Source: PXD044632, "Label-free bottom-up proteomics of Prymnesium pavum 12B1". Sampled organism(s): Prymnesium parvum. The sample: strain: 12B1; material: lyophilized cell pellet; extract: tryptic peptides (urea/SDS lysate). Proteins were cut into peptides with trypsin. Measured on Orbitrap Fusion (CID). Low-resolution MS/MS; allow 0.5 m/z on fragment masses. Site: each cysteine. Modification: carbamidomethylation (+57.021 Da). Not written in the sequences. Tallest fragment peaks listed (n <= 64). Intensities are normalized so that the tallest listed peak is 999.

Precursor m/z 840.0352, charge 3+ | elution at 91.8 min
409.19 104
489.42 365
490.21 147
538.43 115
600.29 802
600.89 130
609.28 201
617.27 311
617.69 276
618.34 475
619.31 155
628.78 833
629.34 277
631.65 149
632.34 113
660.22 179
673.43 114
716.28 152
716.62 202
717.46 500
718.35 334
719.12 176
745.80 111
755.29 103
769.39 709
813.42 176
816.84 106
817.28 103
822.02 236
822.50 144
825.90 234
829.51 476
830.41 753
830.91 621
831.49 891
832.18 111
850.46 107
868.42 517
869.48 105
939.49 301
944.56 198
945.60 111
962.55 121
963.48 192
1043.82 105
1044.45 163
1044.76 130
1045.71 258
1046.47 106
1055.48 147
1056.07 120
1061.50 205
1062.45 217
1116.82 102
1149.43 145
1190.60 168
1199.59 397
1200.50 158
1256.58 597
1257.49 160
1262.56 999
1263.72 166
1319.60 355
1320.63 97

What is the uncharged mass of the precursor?
2517.084 Da; that is (m/z − 1.00728) times 3.

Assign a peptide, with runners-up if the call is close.
MLEGHYVM[+15.9949]DGIGPYAVCAEDFK - confident, 98%

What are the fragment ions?
409.19 is y3, 538.43 is y4, 609.28 is y5, 769.39 is y6, 868.42 is y7, 939.49 is y8, 1199.59 is y10, 600.29 is y10++, 1256.58 is y11, 628.78 is y11++, 1044.45 is y18++, 830.41 is b7, 489.42 is b8++, 1149.43 is b10, 1262.56 is b11, 1319.60 is b12, 660.22 is b12++, 825.90 is b15++, 1055.48 is b19++, 816.84 is b15-H2O++, 869.48 is y7 M+1, 1200.50 is y10 M+1, 1257.49 is y11 M+1, 1263.72 is b11 M+1, 1320.63 is b12 M+1

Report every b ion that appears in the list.
b7, b8, b10, b11, b12, b15 and b19.